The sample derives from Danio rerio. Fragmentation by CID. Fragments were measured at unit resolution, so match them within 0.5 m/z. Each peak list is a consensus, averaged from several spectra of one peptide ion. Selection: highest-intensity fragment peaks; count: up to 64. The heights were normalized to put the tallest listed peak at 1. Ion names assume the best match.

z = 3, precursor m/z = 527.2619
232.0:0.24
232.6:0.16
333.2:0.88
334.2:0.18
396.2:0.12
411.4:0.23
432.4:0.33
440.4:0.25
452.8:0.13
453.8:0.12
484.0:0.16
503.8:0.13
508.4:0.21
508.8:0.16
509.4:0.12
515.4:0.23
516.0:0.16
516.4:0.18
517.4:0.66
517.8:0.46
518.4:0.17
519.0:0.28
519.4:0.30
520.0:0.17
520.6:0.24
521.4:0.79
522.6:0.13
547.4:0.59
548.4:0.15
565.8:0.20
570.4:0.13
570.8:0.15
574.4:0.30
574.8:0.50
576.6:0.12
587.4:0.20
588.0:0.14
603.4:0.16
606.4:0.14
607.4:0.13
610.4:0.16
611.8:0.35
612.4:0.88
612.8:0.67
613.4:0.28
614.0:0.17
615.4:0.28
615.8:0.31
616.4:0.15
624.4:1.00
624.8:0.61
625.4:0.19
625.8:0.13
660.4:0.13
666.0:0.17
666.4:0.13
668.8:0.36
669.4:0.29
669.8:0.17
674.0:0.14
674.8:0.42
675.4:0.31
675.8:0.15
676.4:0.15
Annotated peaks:
333.2 → y3
432.4 → y4
440.4 → b4
452.8 → b8(2+)
517.4 → b9(2+)
521.4 → precursor-H2O(3+)
547.4 → y5
548.4 → y5+i
570.8 → y10(2+)
574.8 → b10(2+)
587.4 → b5
624.4 → b11(2+)
674.8 → b12(2+)
Top hit: RIGIFSDDEDVTGR
P(correct): 99%
Chemical formula: C66H106N20O25
Monoisotopic mass: 1578.7638 Da
Residues whose order the peaks leave open: R1-I4, S6-D8, G13-R14